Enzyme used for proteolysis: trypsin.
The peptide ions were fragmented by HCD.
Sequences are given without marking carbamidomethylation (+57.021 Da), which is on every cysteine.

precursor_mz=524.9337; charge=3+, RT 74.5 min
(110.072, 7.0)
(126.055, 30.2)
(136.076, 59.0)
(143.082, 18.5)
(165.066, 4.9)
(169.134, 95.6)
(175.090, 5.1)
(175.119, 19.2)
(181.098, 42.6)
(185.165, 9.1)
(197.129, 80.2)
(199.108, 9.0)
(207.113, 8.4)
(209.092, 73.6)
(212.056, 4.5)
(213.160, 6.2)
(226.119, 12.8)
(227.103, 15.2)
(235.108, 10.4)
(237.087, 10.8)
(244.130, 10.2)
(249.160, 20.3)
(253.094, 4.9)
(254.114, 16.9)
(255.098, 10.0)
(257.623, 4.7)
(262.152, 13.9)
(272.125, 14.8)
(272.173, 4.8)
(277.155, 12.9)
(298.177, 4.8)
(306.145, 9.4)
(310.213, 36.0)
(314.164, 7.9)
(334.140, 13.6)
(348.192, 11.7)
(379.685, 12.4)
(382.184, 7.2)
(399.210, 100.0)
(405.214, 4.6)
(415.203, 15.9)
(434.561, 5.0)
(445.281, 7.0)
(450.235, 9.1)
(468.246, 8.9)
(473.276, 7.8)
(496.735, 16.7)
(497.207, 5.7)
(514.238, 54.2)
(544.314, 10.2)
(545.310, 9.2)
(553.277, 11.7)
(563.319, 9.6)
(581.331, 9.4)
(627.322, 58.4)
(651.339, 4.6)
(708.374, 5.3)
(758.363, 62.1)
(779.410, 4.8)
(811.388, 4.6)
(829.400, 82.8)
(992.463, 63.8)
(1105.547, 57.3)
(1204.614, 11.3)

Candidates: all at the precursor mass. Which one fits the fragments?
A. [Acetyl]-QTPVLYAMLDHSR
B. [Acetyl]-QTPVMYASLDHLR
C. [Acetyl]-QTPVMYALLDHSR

Choose A, [Acetyl]-QTPVLYAMLDHSR.

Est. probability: 99%
Labelled peaks: 110.072 -> Imm-H, 136.076 -> Imm-Y, 143.082 -> a1, 169.134 -> internal-PV-CO, 175.119 -> y1, 181.098 -> internal-TP-H2O, 185.165 -> internal-VL-CO, 197.129 -> internal-PV, 199.108 -> internal-TP, 207.113 -> internal-YA-CO, 213.160 -> internal-VL, 235.108 -> internal-YA, 244.130 -> a2, 249.160 -> internal-LY-CO, 253.094 -> internal-DH, 254.114 -> b2-H2O, 255.098 -> b2-NH3, 257.623 -> y4²⁺, 262.152 -> y2, 272.125 -> b2, 277.155 -> internal-LY, 298.177 -> internal-TPV, 310.213 -> internal-PVL, 314.164 -> y5²⁺, 348.192 -> internal-LYA, 379.685 -> y6²⁺, 382.184 -> y3-NH3, 399.210 -> y3, 415.203 -> y7²⁺, 434.561 -> y11³⁺, 450.235 -> b4-H2O, 468.246 -> b4, 473.276 -> internal-PVLY, 496.735 -> y8²⁺, 497.207 -> y4-NH3, 514.238 -> y4, 544.314 -> internal-PVLYA, 553.277 -> y9²⁺, 563.319 -> b5-H2O, 581.331 -> b5, 627.322 -> y5, 651.339 -> y11²⁺, 758.363 -> y6, 811.388 -> y7-H2O, 829.400 -> y7, 992.463 -> y8, 1105.547 -> y9, 1204.614 -> y10